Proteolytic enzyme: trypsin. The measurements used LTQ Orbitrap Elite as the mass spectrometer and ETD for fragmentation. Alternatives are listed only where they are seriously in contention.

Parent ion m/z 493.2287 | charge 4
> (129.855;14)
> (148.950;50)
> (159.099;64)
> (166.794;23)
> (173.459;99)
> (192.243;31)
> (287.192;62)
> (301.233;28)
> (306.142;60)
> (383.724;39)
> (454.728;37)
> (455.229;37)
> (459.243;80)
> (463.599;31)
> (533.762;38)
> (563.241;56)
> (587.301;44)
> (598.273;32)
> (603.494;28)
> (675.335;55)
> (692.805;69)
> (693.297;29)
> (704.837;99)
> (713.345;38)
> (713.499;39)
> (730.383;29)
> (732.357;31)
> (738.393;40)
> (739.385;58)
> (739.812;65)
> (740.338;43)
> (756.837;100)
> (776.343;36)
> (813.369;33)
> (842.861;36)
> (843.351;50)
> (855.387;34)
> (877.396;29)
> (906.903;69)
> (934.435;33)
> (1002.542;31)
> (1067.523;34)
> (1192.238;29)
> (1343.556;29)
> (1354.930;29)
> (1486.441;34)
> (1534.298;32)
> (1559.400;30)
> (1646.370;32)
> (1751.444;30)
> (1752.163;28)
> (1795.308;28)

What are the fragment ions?
159.099 [z1]; 287.192 [z2]; 306.142 [c3]; 454.728 [z8 2+]; 455.229 [z8 2+ iso1]; 459.243 [z4]; 533.762 [z10 2+]; 563.241 [c5]; 587.301 [z5]; 598.273 [z11 2+]; 692.805 [c13 2+]; 704.837 [z13 2+]; 756.837 [c14 2+]; 776.343 [c7]; 842.861 [c16 2+]; 906.903 [c17 2+]; 1067.523 [z10+H]

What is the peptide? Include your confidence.
SNSQENVEASHPSQDGKR, very strong

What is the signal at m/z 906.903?
The annotation at m/z 906.903 is c17 2+, which stands for the first 17 residues (SNSQENVEASHPSQDGK), charge 2+.